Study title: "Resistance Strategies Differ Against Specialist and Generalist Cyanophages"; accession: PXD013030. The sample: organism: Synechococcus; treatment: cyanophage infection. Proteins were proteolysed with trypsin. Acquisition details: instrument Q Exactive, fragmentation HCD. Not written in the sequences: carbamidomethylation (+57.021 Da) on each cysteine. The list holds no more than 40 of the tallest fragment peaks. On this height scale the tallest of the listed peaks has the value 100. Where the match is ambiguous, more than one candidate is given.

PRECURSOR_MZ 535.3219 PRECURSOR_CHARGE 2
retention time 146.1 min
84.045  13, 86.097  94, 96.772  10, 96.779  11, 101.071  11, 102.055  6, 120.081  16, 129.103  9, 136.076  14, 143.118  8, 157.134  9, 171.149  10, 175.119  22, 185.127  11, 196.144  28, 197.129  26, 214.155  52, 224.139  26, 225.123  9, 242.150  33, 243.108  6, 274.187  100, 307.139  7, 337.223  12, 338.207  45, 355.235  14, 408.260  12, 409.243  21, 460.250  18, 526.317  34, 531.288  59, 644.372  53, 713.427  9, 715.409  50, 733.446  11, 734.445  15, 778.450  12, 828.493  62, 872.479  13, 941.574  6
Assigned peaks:
175.119 y1 +R
274.187 y2 +V
460.250 y4 +AD
531.288 y5 +A
644.372 y6 +L
715.409 y7 +A
828.493 y8 +L
941.574 y9 +L
242.150 b2 +QL
355.235 b3 +L
224.139 b2-H2O
225.123 b2-NH3
337.223 b3-H2O
338.207 b3-NH3
408.260 b4-H2O
409.243 b4-NH3
778.450 b8-H2O
101.071 a1
214.155 a2
526.317 prec-H2O^2+
157.134 int(LA-CO)
185.127 int(LA)
84.045 immonium Q-NH3
86.097 immonium L/I
Interpretation: QLLALAADVR (prob. 99%)
Chemical formula: C47H84N14O14
Theoretical neutral mass: 1068.6291 Da
Intensity explained: 80%
Bond coverage: 8 of 9
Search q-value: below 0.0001
Neutral mass: 1068.629 Da